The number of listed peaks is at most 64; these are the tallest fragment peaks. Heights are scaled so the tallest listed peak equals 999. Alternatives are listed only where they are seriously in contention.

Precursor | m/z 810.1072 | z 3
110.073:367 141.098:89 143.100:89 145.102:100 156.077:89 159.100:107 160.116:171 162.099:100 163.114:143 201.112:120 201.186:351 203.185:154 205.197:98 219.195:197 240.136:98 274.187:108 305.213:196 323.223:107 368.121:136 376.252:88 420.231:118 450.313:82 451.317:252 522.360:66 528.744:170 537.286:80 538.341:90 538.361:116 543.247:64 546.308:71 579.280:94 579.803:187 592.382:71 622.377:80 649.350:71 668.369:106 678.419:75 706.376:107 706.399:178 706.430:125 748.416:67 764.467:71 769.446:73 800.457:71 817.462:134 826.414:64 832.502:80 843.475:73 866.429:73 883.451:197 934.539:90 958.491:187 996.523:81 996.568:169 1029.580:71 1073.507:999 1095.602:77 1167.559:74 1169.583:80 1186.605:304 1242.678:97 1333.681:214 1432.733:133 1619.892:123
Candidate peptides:
1) [iTRAQ8plex]-SSLNHDDIFVLDTESK[iTRAQ8plex], high, 99%
Molecular formula: C92[13C]14H170N26[15N]2O36
Calculated monoisotopic mass: 2427.2743 Da
Error: +10.5 ppm
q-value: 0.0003
Protein match: HP domain-containing protein (Ahy_A04g020442, A0A445DHP5)
Species: Arachis hypogaea
Observed mass: 2427.300 Da
Order not shown by the fragments: S1-N4, D12-E14
Interpreted peaks: Imm-H = 110.073, whole tag = 305.213, HDD internal = 368.121, y1 = 451.317, b7-17^2 = 528.744, y2 = 538.341, b4 = 706.399, b5 = 843.475, y5-17 = 866.429, y5 = 883.451, b6 = 958.491, y6 = 996.568, b7 = 1073.507, y7 = 1095.602, b8-17 = 1169.583, b8 = 1186.605, y8 = 1242.678, b9 = 1333.681, b10 = 1432.733

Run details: Taxon: Arachis hypogaea. Cleavage enzyme: trypsin. Analysis was carried out on TripleTOF 5600.